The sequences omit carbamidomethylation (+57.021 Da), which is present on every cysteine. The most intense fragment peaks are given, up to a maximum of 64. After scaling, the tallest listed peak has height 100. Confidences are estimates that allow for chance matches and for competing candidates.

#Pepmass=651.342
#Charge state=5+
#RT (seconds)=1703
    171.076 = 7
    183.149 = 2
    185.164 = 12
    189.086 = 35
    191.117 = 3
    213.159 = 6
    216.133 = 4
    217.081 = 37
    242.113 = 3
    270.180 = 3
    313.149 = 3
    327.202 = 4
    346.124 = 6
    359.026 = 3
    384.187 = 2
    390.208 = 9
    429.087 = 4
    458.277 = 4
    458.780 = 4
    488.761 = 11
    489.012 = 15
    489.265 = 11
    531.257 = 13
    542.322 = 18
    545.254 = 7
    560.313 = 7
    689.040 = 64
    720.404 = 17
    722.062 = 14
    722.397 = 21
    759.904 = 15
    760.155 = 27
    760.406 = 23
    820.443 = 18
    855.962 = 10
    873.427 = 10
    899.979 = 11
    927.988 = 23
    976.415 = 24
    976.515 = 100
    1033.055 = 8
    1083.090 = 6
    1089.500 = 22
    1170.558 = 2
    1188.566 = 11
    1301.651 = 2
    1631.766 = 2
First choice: SEEESKTAGGIVLPGSAAEKPNRGEVVAVGTGR
P(correct): 0.90
Chemical formula: C136H230N42O50 | Share of listed intensity explained: 72% | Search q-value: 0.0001 | Neutral mass: 3251.674 Da | Residues the ladder does not order: S1-E2, E4-G10, G15-S16, A18-E19, K20-V27, A28-V29, G30-R33
Identified fragments: 976.515 (y20^2); 689.040 (y21^3); 217.081 (b2); 189.086 (a2); 976.415 (b10); 927.988 (y19^2); 1089.500 (b11); 722.397 (y22^3 iso1); 820.443 (y16^2); 720.404 (y14^2); 722.062 (y22^3); 185.164 (int IV-CO); 1188.566 (b12); 855.962 (y17^2); 390.208 (y4); 1033.055 (y21^2); 560.313 (y6); 545.254 (b11^2); 213.159 (int IV); 346.124 (b3); 327.202 (int GGIV); 216.133 (int SK); 242.113 (int PGS); 313.149 (int PGSA); 270.180 (int GIV); 384.187 (int PGSAA); 1301.651 (b13); 1170.558 (b12-H2O)

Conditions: Proteins were subjected to digestion with trypsin. Fragment spectra were generated by HCD and measured on Orbitrap Fusion Lumos.